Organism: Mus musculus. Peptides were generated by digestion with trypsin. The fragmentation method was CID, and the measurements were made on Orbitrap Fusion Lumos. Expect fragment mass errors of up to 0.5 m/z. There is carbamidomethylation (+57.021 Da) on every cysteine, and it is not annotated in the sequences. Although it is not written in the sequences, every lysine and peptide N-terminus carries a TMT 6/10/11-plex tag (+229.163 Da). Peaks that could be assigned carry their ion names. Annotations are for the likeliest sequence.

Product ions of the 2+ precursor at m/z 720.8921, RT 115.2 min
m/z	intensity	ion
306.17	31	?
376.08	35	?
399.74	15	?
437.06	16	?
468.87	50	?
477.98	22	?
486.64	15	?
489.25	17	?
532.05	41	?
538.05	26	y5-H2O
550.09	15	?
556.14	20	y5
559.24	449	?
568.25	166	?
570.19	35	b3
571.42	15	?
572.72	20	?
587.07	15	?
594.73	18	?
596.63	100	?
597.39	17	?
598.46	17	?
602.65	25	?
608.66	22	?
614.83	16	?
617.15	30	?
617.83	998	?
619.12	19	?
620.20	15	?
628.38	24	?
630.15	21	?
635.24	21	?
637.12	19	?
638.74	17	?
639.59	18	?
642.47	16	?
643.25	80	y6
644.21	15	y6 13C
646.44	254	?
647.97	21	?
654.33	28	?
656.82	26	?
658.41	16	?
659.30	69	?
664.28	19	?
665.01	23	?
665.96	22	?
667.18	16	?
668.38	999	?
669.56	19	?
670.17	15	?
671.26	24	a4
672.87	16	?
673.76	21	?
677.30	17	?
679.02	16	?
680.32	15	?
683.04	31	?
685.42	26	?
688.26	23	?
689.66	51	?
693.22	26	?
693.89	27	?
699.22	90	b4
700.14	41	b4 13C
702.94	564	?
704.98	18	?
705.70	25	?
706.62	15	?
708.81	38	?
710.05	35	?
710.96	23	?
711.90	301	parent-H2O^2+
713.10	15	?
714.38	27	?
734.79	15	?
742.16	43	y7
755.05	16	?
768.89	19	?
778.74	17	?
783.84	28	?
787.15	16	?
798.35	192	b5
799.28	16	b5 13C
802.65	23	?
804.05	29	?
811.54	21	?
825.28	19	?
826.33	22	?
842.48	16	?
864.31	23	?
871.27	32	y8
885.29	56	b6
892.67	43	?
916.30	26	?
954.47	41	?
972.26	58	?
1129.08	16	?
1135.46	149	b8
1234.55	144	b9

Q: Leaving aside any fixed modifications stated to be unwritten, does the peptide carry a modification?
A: No modifications to list.

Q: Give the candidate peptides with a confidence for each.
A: NLLEVSSYVTS - firm, 99%

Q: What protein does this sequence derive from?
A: Glyoxalase domain-containing protein 5 (Glod5, Q9D8I3), residues 138 to 148.

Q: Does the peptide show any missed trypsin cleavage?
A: It has none.

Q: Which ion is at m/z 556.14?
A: It is y5 at m/z 556.14: the last 5 residues (SYVTS), charge 1+.

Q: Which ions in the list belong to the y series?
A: y5, y6, y7 and y8.